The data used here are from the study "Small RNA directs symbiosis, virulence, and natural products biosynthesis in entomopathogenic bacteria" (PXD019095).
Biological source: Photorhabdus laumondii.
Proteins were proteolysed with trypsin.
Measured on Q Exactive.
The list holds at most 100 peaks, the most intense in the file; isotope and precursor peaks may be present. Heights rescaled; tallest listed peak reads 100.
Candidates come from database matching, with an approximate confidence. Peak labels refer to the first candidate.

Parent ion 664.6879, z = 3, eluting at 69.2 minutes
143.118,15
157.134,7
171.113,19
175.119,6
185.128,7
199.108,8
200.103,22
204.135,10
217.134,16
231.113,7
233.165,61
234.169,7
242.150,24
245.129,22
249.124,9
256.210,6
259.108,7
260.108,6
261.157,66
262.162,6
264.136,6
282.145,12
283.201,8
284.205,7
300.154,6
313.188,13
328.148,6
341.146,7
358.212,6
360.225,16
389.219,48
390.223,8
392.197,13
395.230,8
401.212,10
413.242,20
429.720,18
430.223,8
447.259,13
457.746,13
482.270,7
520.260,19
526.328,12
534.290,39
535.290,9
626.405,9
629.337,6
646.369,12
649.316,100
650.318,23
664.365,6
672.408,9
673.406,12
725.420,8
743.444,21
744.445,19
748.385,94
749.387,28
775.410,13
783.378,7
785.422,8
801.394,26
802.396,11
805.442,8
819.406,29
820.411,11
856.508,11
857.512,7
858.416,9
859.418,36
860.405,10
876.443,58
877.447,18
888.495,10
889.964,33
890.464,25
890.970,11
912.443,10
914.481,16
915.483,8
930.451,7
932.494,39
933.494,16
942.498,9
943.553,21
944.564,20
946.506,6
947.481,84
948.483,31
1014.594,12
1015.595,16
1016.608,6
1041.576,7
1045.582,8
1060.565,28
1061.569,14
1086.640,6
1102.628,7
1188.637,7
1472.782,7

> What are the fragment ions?
y2 +GK: 204.135
y4 +VG: 360.225
y5 +S: 447.259
y6 +S: 534.290
y7 +D: 649.316
y8 +V: 748.385
y9 +Q: 876.443
y10 +A: 947.481
y11 +L: 1060.565
y16+++: 535.290
b2 +FI: 261.157
b3 +Q: 389.219
b4 +M: 520.260
b7 +PTT: 819.406
b8 +L: 932.494
b9 +L: 1045.582
y9-NH3: 859.418
y9-H2O++: 429.720
y10-NH3: 930.451
y13-NH3++: 629.337
b7-H2O: 801.394
b8-H2O: 914.481
a2: 233.165
LA-CO internal: 157.134
LA internal: 185.128
PT internal: 199.108
AQ internal: 200.103
QM internal: 260.108
PTT-H2O internal: 282.145
PTT internal: 300.154
PTTL internal: 413.242
PTTLL internal: 526.328
a2 13C: 234.169
b2 13C: 262.162
b3 13C: 390.223
y9-H2O++ 13C: 430.223
y7 13C: 650.318
y8 13C: 749.387
b7-H2O 13C: 802.396
b7 13C: 820.411
y9 13C: 877.447
b8-H2O 13C: 915.483
b8 13C: 933.494
y10 13C: 948.483
y11 13C: 1061.569

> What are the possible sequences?
FIQMPTTLLAQVDSSVGGK [99%]
Probably mixed in: GIAAASLAAILEAR, 2+, precursor 663.89. Ions: b2 171.113, y1 175.119, b3 242.150, b4 313.188, y6 672.408, y7 743.444, y9 943.553, y10 1014.594